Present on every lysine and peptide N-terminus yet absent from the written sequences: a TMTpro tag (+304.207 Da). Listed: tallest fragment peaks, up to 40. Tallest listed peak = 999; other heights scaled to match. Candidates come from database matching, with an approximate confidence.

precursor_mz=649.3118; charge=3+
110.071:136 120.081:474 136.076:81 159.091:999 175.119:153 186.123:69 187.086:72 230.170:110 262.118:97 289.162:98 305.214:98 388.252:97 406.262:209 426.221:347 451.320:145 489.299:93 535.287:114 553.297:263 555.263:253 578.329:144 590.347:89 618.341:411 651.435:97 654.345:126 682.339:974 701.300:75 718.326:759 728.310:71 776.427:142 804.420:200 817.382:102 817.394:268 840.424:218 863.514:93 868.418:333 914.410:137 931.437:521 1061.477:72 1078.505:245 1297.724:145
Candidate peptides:
1. TM(ox)EWFNVYEHNR	almost certain, 99%
Modified residues: oxidation on M2
Theoretical neutral mass: 1944.9113 Da
Error: +1.2 ppm
Explained intensity: 85%
Bonds covered: 11 of 11
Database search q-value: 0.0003
Species: Mus musculus
Observed mass: 1944.914 Da
Annotation: Imm-H = 110.071, Imm-F = 120.081, Imm-Y = 136.076, Imm-W = 159.091, y1 = 175.119, internal FN = 262.118, y2 = 289.162, whole tag = 305.214, b1 = 406.262, y3 = 426.221, b2-CH4SO = 489.299, b2-H2O = 535.287, b2 = 553.297, y4 = 555.263, b3-CH4SO = 618.341, a3 = 654.345, b3 = 682.339, y5-NH3 = 701.300, y5 = 718.326, b4-CH4SO = 804.420, y6 = 817.394, a4 = 840.424, b4 = 868.418, y7-NH3 = 914.410, y7 = 931.437, y8-NH3 = 1061.477, y8 = 1078.505

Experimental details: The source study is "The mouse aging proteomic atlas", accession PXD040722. Organism(s): Mus musculus. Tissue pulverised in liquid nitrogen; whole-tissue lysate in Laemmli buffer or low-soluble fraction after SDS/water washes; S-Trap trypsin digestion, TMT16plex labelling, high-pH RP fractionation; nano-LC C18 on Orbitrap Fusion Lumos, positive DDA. Sample conditions: strain: C57BL/6J; genotype: wild type; mixed in run: ages 6, 15, 24 and 30 months. The proteins were cleaved with trypsin. MS/MS acquired on Orbitrap Fusion Lumos.